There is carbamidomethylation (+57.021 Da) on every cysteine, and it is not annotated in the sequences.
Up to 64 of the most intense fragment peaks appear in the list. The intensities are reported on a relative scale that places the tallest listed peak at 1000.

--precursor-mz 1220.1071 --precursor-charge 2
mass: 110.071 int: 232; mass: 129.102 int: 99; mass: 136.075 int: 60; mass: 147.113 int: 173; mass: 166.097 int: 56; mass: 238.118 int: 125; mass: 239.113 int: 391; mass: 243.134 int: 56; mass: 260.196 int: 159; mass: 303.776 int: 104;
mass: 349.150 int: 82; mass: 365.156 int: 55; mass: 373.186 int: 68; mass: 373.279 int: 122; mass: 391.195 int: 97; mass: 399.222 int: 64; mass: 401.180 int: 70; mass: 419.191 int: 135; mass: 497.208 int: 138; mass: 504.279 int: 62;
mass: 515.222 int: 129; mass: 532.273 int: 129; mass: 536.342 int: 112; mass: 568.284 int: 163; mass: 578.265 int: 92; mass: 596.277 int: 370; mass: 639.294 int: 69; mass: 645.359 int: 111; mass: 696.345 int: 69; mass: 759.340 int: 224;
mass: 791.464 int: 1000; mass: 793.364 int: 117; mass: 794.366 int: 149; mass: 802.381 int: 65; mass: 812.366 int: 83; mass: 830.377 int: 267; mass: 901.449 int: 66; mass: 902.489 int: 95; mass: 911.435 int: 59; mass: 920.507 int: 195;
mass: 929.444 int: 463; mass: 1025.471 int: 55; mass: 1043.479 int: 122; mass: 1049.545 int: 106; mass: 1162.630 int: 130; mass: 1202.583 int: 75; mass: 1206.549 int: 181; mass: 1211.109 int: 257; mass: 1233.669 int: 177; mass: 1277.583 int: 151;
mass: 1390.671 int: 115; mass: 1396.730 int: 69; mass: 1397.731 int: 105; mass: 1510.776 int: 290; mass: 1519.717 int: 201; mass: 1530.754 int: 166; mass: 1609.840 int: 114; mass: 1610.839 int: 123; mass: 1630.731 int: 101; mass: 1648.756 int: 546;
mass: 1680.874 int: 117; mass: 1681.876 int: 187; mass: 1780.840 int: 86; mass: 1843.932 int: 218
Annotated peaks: 110.071 [imm. H], 129.102 [y1-H2O], 136.075 [imm. Y], 147.113 [y1], 239.113 [b2], 243.134 [internal-LE], 260.196 [y2], 349.150 [internal-NYA], 365.156 [b4-H2O], 373.279 [y3], 419.191 [internal-PGTY], 497.208 [b5], 532.273 [internal-PGTYI], 536.342 [y4], 568.284 [a6], 578.265 [b6-H2O], 596.277 [b6], 639.294 [b12++], 645.359 [internal-PGTYIL], 759.340 [b7], 791.464 [y7], 802.381 [a8], 812.366 [b8-H2O], 830.377 [b8], 901.449 [a9], 902.489 [y8-H2O], 911.435 [b9-H2O], 920.507 [y8], 929.444 [b9], 1025.471 [b10-H2O], 1043.479 [b10], 1049.545 [y9], 1162.630 [y10], 1206.549 [b11], 1211.109 [p-H2O++], 1233.669 [y11], 1277.583 [b12], 1390.671 [b13], 1396.730 [y12], 1397.731 [y12 isotope], 1510.776 [y13], 1519.717 [b14], 1609.840 [y14], 1610.839 [y14 isotope], 1630.731 [b15-H2O], 1648.756 [b15], 1680.874 [y15], 1681.876 [y15 isotope], 1843.932 [y16]
Peptide candidates:
  HTGSNVYAVNYALEEPGTYILK - 0.90
Modifications: none
Chemical formula: C111H167N27O35
Theoretical neutral mass: 2438.2118 Da
Precursor mass error: -5.0 ppm
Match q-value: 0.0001
Protein match: Filamin-A-like (LOC116305872, A0A6P8IWE9)
Protein positions: 2885-2906
Precursor neutral mass: 2438.200 Da
Residues whose order the peaks leave open: H1-T2, G3-N5, P16-T18

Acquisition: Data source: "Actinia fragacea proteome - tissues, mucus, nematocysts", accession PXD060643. The origin of the sample is Actinia fragacea. Sample details: material: nematocysts; extract: SDT buffer protein extract, trypsin digest. Peptides were generated by digestion with trypsin. Mass spectrometer used: Q Exactive HF.